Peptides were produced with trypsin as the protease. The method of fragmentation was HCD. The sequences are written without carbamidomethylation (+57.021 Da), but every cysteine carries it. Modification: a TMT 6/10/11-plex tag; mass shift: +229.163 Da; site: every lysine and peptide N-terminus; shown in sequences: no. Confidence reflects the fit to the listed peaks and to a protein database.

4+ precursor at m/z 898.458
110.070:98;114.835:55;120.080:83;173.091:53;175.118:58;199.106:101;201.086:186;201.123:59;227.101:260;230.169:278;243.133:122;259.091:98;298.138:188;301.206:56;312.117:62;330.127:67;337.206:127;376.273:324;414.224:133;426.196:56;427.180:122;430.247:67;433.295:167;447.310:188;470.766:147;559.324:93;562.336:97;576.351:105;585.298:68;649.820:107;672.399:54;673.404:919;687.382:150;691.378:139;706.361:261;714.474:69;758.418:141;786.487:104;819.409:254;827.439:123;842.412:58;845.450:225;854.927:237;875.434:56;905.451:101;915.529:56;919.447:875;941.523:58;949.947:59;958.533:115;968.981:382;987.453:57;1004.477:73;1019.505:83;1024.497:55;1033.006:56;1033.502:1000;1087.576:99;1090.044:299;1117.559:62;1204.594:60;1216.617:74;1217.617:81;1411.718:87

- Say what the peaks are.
  - 1033.50: b16^2+
- 673.40: y4
- 919.45: b14^2+
- 968.98: b15^2+
- 376.27: y1
- 1090.04: b17^2+
- 230.17: tag ion
- 706.36: b10^2+
- 227.10: int(PE)
- 819.41: b12^2+
- 854.93: b13^2+
- 298.14: int(PEA)
- 447.31: y2
- 201.09: int(EA)
- 337.21: y4^2+
- 427.18: int(PEAE)
- 243.13: int(EL)
- 649.82: b9^2+
- 576.35: y3
- 786.49: y5
- 199.11: int(PE-CO)
- 559.32: y3-NH3
- 1411.72: b10
- 585.30: b8^2+
- 430.25: b2
- 330.13: int(EAE)
- 312.12: int(EAE-H2O)
- 915.53: y6
- 301.21: b1
- 1024.50: b16-H2O^2+
- 173.09: int(EA-CO)

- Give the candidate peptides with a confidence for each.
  {"AELPEREDELPEAEVELPEAEAELPEAK": "almost certain"}

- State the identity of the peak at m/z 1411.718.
  m/z 1411.718 = b10; the first 10 residues (AELPEREDEL), charge 1+.

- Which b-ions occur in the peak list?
  b1, b2, b8, b9, b10, b12, b13, b14, b15, b16 and b17.

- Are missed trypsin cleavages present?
  Cleavage was missed after R6, for a total of 1.

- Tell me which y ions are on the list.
  y1, y2, y3, y4, y5 and y6.